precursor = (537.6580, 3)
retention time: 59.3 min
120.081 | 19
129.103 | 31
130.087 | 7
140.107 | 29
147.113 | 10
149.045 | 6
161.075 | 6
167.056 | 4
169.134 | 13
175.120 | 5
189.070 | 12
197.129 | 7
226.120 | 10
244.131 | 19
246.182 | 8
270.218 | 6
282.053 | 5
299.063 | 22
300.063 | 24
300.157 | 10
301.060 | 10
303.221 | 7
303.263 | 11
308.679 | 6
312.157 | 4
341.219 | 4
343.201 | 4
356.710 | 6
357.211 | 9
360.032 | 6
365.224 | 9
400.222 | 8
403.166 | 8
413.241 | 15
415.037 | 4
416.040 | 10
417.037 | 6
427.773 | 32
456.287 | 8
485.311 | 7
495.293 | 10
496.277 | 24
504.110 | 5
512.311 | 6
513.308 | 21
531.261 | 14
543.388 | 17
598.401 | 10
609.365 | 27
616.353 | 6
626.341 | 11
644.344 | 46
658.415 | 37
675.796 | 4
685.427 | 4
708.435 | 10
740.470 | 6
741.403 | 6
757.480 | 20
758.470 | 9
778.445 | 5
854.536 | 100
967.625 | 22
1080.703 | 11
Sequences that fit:
* MGVDKIIPVDK[Propionyl]LVK [strong]
Modified residues: propionylation on K11
Chemical formula: C74H131N17O20S
Calculated monoisotopic mass: 1609.9477 Da
Precursor error: +2.8 ppm
Backbone bonds with an ion: 11 of 13
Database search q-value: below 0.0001
From protein: Microtubule-associated protein RP/EB family member 1 (MAPRE1, Q15691)
Measured neutral mass: 1609.952 Da
Residues whose order the peaks leave open: V3-D4, K11-L12
Identified fragments:
854.536: y7+
644.344: b6+
658.415: y5+
427.773: y7++
129.103: y1-H2O+
609.365: PVDK[Propionyl]L internal
496.277: PVDK[Propionyl] internal
967.625: y8+
757.480: y6+
244.131: DK internal
543.388: y4+
413.241: DK[Propionyl]L internal
531.261: b5+
169.134: PV-CO internal
189.070: b2+
1080.703: y9+
708.435: PVDK[Propionyl]LV internal
147.113: y1+
300.157: DK[Propionyl] internal
246.182: y2+
400.222: GVDK internal
403.166: b4+
130.087: y1-NH3+
197.129: PV internal
512.311: VDK[Propionyl]L internal
616.353: a6+
740.470: y13++
161.075: a2+
312.157: PVD internal
343.201: VDK internal

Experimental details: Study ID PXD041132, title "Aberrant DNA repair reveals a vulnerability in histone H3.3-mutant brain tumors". Species of origin: Homo sapiens. Recorded for this sample: strain: U2OS; material: cells (histone gel bands from total extract). Cleavage enzyme: trypsin. Fragmentation was carried out by HCD, with Q Exactive HF as the instrument.